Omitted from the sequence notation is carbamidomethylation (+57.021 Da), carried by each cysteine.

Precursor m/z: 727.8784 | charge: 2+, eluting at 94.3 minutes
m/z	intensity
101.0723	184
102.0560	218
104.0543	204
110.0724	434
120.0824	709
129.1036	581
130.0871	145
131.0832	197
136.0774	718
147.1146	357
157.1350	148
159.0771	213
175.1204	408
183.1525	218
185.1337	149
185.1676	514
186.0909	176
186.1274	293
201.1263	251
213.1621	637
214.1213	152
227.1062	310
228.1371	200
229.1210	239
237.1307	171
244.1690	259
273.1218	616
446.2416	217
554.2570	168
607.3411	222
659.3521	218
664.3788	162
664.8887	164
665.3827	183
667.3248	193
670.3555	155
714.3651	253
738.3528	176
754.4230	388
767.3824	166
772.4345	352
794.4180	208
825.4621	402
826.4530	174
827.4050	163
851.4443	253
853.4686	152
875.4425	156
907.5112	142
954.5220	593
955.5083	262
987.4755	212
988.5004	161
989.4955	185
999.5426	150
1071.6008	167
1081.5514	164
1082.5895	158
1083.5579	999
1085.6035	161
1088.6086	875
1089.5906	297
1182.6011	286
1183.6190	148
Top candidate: SANVEEAFFTLAR
Confidence: 0.99
Modified residues: none; Formula: C65H99N17O21; Error: +15.2 ppm; Backbone bonds with an ion: 7 of 12; Taxon: Homo sapiens; Termini: one end was not made by the enzyme; Stretches of unproven order: S1-A2, F8-A12
Annotation:
175.1204,y1
754.4230,y6
825.4621,y7
954.5220,y8
1083.5579,y9
1182.6011,y10
159.0771,b2
273.1218,b3
131.0832,a2
102.0560,immonium E
120.0824,immonium F

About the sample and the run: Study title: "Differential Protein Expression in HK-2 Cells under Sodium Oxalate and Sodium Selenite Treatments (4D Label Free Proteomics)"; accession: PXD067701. The specimen is from Homo sapiens. Sample conditions: strain: HK-2; material: cells. The peptides come from proteins digested with trypsin. Run on Q Exactive, fragmented with HCD.